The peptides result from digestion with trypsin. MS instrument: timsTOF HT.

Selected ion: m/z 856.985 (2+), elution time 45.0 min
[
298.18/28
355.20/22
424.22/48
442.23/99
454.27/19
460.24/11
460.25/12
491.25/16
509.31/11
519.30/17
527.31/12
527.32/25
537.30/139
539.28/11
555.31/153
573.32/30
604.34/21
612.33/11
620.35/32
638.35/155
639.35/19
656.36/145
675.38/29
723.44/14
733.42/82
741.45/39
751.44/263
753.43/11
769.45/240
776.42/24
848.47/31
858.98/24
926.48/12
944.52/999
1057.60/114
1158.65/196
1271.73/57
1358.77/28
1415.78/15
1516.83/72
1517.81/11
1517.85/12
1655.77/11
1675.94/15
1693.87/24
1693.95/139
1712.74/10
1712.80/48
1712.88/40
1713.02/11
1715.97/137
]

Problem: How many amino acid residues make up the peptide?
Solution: 18 residues in total.

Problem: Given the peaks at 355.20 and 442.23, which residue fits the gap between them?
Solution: The distance between the peaks is 87.03, which fits the residue mass of serine (S), 87.03.

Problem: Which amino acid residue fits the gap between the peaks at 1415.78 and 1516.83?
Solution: The spacing comes out at 101.05. That corresponds to threonine (T), residue mass 101.05.

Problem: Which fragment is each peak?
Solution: 491.25 -> y5 | 604.34 -> y6 +L | 675.38 -> y7 +A | 776.42 -> y8 +T | 944.52 -> y10 +PA | 1057.60 -> y11 +I | 1158.65 -> y12 +T | 1271.73 -> y13 +I | 1358.77 -> y14 +S | 1415.78 -> y15 +G | 1516.83 -> y16 +T | 298.18 -> b3 +PVT | 355.20 -> b4 +G | 442.23 -> b5 +S | 555.31 -> b6 +I | 656.36 -> b7 +T | 769.45 -> b8 +I | 424.22 -> b5-H2O | 537.30 -> b6-H2O | 638.35 -> b7-H2O | 751.44 -> b8-H2O | 527.32 -> a6 | 741.45 -> a8 | 848.47 -> precursor-NH3²⁺ | 454.27 -> PATAL internal

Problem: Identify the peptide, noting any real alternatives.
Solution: PVTGSITIPATALSGATR (99%)

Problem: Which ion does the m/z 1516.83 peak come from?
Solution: Identity of m/z 1516.83: y16 - the last 16 residues (TGSITIPATALSGATR), charge 1+.

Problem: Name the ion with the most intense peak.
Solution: The peak at m/z 944.52 comes from y10, that is, the last 10 residues (PATALSGATR), charge 1+.

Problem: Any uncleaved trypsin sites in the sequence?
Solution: Count: 0.